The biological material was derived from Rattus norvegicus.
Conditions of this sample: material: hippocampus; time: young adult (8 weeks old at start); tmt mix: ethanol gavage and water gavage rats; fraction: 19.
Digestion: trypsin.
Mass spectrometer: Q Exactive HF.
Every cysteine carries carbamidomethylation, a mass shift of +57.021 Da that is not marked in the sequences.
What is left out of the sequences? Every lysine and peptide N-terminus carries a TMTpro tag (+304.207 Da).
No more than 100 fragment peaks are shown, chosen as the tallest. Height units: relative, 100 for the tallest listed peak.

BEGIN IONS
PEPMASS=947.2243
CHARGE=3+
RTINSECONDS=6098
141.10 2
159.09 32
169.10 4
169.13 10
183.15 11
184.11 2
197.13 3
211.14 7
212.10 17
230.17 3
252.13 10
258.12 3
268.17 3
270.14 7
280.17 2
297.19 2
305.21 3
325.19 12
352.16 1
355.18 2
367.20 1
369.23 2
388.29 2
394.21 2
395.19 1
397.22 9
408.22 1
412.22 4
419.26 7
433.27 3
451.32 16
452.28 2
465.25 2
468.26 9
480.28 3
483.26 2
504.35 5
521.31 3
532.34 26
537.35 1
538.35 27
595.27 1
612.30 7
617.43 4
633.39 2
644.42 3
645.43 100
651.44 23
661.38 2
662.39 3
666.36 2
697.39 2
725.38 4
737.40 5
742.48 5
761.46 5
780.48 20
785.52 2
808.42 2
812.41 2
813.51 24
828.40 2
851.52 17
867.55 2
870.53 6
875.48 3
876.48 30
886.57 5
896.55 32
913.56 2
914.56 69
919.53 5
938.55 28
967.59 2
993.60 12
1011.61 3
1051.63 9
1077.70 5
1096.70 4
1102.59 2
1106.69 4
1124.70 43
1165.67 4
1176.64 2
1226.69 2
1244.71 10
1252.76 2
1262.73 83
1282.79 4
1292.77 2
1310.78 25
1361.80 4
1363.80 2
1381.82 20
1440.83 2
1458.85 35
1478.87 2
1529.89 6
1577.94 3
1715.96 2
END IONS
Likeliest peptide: NILPATPIWAPVPNLSAELSK, almost certain
Mods: only the fixed ones; Calculated mass: 2838.6504 Da; Precursor mass error: +0.2 ppm; From protein: SEC24 homolog B, COPII coat complex component (Sec24b, A0ABK0LR69); Protein's organism: Rattus norvegicus; Order not fixed by the main ion series: none
Fragment matches: internal-PA-CO at 141.10, imm(W) at 159.09, internal-PA at 169.10, internal-PV-CO at 169.13, internal-LP-CO at 183.15, internal-PN-CO at 184.11, internal-PV at 197.13, internal-LP at 211.14, internal-PN at 212.10, internal-PAT-H2O at 252.13, internal-WA at 258.12, internal-APV at 268.17, internal-PAT at 270.14, intact tag at 305.21, internal-PNL at 325.19, internal-WAP at 355.18, internal-PATP at 367.20, internal-PIW at 397.22, internal-PVPN at 408.22, internal-PNLS at 412.22, b1 at 419.26, y1 at 451.32, internal-PIWA at 468.26, internal-PATPI at 480.28, internal-PNLSA at 483.26, a2 at 504.35, internal-PVPNL at 521.31, b2 at 532.34, y2 at 538.35, internal-PNLSAE at 612.30, a3 at 617.43, b3 at 645.43, y3 at 651.44, internal-PATPIW at 666.36, b4 at 742.48, y4 at 780.48, a5 at 785.52, b5 at 813.51, y5 at 851.52, a6 at 886.57, b6-H2O at 896.55, b6 at 914.56, y6 at 938.55, b7-H2O at 993.60, b7 at 1011.61, y7 at 1051.63, a8 at 1096.70, b8-H2O at 1106.69, b8 at 1124.70, y8 at 1165.67, y9-H2O at 1244.71, y9 at 1262.73, a9 at 1282.79, b9-H2O at 1292.77, b9 at 1310.78, y10 at 1361.80, b10-H2O at 1363.80, b10 at 1381.82, y11-H2O at 1440.83, y11 at 1458.85, b11 at 1478.87, y12 at 1529.89, b12 at 1577.94, y13 at 1715.96